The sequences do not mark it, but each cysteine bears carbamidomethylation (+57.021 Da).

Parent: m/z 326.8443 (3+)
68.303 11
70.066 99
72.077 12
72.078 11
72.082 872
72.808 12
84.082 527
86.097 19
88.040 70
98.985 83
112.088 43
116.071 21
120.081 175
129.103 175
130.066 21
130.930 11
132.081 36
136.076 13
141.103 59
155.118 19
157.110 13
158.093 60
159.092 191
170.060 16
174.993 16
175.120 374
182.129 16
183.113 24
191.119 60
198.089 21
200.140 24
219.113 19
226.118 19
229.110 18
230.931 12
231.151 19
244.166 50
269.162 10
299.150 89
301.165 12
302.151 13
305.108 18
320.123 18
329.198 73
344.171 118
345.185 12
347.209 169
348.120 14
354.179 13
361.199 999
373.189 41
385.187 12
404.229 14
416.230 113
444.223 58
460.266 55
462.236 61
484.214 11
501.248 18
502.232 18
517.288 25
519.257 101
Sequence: KAFDGVWR (0.99)
PTMs: none
Theoretical neutral mass: 977.5083 Da
Error: +2.8 ppm
Intensity explained: 79%
Backbone bonds with an ion: 6 of 7
Taxon: Sordaria macrospora
Annotation:
- 72.082: V immonium
- 84.082: K-NH3 immonium
- 88.040: D immonium
- 112.088: R-NH3 immonium
- 120.081: F immonium
- 157.110: y1-H2O+
- 158.093: y1-NH3+
- 159.092: W immonium
- 175.120: y1+
- 182.129: b2-H2O+
- 183.113: b2-NH3+
- 191.119: int. AF-CO
- 200.140: b2+
- 219.113: int. AF
- 320.123: int. FDG
- 329.198: b3-H2O+
- 344.171: y2-NH3+
- 347.209: b3+
- 361.199: y2+
- 444.223: b4-H2O+
- 460.266: y3+
- 462.236: b4+
- 501.248: b5-H2O+
- 502.232: b5-NH3+
- 517.288: y4+
- 519.257: b5+

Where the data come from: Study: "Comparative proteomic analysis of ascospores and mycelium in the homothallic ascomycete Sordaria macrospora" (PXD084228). Source organism: Sordaria macrospora. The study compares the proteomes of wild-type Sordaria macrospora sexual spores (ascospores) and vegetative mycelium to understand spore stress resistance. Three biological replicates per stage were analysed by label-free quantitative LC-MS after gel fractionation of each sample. Digestion enzyme: trypsin. The instrument was Q Exactive HF, and the fragmentation method was HCD.